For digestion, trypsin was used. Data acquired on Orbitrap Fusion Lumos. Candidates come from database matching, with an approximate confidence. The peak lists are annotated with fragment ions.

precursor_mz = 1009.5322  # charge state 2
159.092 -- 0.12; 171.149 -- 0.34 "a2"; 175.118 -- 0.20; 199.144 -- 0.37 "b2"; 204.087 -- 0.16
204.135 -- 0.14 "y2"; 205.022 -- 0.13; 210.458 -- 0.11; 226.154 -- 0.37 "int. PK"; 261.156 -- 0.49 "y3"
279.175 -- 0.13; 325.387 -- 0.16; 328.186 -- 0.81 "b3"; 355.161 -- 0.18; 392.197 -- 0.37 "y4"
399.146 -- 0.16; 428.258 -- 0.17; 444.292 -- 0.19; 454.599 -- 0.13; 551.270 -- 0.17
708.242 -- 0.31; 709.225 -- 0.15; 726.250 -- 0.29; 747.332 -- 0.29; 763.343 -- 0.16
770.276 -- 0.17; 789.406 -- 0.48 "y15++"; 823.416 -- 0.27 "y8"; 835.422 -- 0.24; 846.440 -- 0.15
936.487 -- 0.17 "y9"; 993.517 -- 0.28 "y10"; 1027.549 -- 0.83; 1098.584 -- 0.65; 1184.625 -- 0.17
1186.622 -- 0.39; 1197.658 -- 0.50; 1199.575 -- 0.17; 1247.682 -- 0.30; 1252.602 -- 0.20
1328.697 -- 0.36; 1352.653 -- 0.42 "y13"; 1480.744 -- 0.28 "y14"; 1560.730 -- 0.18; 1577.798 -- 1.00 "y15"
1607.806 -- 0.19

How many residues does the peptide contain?
Its length is 19 residues.

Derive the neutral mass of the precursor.
Computed: 2017.050 Da. Method: (m/z − 1.00728) × 2.

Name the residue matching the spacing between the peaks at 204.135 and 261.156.
The gap equals 57.021 and corresponds to glycine (G), which has a residue mass of 57.021.

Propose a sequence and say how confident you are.
VVELPKTEEGLGFNIMGGK
Match probability: 99%

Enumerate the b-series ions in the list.
b2 and b3.

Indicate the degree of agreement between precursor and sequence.
Calc. m/z 1009.5350, error -2.8 ppm.

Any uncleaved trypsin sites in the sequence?
No cut occurred after K6, so the count is 1.